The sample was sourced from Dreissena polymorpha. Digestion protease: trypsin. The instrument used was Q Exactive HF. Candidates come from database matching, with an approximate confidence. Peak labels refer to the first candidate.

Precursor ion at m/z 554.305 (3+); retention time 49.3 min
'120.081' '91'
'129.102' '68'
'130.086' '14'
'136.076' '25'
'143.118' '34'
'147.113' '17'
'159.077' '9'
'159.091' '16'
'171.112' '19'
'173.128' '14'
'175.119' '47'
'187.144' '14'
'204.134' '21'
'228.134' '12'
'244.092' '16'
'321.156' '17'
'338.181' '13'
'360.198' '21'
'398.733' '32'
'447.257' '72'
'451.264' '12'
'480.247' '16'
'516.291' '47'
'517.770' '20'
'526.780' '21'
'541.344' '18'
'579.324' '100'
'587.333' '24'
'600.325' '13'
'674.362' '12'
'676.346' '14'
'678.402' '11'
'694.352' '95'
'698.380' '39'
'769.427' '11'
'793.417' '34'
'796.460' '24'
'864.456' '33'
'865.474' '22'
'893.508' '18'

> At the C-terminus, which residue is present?
Arginine, R.

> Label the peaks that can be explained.
136.08 is immonium Y, 143.12 is a2, 171.11 is b2, 175.12 is y1, 228.13 is internal GVA, 244.09 is internal NE, 321.16 is y2-NH3, 338.18 is y2, 451.26 is y3, 579.32 is y5, 676.35 is y6-H2O, 694.35 is y6, 698.38 is b7, 793.42 is y7, 864.46 is y8

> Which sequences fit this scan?
VAKNEVGVAVDGALYR
Chance of being right: 0.99

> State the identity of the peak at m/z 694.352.
That's y6 at m/z 694.352, in other words the last 6 residues (DGALYR), charge 1+.

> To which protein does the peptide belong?
Phosphotransferase (DPMN_066705, A0A9D3YWT8), residues 461 to 476.